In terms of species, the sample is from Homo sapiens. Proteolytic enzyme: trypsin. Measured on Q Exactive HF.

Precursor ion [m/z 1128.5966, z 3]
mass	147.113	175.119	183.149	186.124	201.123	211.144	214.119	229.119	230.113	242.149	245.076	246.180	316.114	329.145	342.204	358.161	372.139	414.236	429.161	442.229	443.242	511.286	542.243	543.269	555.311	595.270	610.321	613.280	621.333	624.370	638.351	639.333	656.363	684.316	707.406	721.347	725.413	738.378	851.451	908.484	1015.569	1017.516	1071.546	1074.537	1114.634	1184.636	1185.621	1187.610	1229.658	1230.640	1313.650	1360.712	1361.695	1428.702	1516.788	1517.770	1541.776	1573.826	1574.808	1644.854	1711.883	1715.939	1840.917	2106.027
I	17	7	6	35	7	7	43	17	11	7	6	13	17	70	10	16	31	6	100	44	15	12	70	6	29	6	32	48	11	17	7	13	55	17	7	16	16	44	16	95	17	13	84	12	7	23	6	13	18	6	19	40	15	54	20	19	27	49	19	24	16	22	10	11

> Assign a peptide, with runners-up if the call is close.
NVDLLTPLATQLTYEGLIDEIYGIQNSYVK
Confidence: 0.99

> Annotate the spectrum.
147.113 (y(1)), 183.149 (int. PL-28), 186.124 (a(2)), 201.123 (int. DL-28), 211.144 (int. PL), 214.119 (b(2)), 229.119 (int. DL), 230.113 (int. TQ), 242.149 (int. QL), 245.076 (int. DE), 246.180 (y(2)), 329.145 (b(3)), 342.204 (int. DLL), 358.161 (int. IDE), 414.236 (a(4)), 442.229 (b(4)), 511.286 (int. PLATQ), 555.311 (b(5)), 610.321 (y(5)), 624.370 (int. PLATQL), 638.351 (b(6)-18), 639.333 (b(6)-17), 656.363 (b(6)), 721.347 (y(6)-17), 738.378 (y(6)), 851.451 (y(7)), 908.484 (y(8)), 1071.546 (y(9)), 1184.636 (y(10)), 1428.702 (y(12)), 1541.776 (y(13)), 1711.883 (y(15)), 1840.917 (y(16))

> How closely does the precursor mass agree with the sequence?
The theoretical m/z is 1128.5922, which gives an error of +3.9 ppm.

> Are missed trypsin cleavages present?
Zero missed sites.

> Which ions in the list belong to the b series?
b2, b3, b4, b5 and b6.

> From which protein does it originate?
Vacuolar protein sorting-associated protein 33A (VPS33A, Q96AX1), residues 233 to 262.